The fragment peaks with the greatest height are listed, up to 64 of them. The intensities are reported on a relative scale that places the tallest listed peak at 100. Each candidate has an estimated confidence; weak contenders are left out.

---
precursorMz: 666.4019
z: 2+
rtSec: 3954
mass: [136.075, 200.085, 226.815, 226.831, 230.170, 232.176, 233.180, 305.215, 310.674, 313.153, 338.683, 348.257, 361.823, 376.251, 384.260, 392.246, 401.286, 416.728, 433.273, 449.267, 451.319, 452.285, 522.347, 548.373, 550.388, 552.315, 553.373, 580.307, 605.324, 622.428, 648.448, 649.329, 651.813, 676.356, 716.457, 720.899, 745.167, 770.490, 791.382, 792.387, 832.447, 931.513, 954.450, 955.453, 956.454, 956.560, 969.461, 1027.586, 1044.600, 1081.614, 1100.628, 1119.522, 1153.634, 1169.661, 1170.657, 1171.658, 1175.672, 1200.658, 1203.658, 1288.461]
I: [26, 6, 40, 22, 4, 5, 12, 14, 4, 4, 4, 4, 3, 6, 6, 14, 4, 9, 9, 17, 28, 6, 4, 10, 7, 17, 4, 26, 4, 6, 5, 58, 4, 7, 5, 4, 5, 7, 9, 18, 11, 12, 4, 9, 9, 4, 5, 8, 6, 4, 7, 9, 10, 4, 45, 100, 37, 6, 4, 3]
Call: [TMTpro]-AGENVGVLLR
Certainty: 90%
Formula: C52[13C]7H103N15[15N]2O17; Theoretical neutral mass: 1330.7893 Da; Precursor mass error: -0.1 ppm; Explained intensity: 12%; Backbone bonds with an ion: 7 of 9; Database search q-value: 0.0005; Neutral mass: 1330.789 Da; Residues whose order the peaks leave open: V5-G6, L9-R10
Assignments:
| m/z | ion |
|---|---|
| 305.215 | intact tag |
| 348.257 | a1 |
| 376.251 | b1 |
| 384.260 | y3-NH3 |
| 401.286 | y3 |
| 433.273 | b2 |
| 676.356 | b4 |
| 770.490 | y7 |
| 832.447 | b6 |
| 931.513 | b7 |
| 956.560 | y9 |
| 1044.600 | b8 |

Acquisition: Proteolysis was carried out with trypsin. MS used: Orbitrap Fusion Lumos.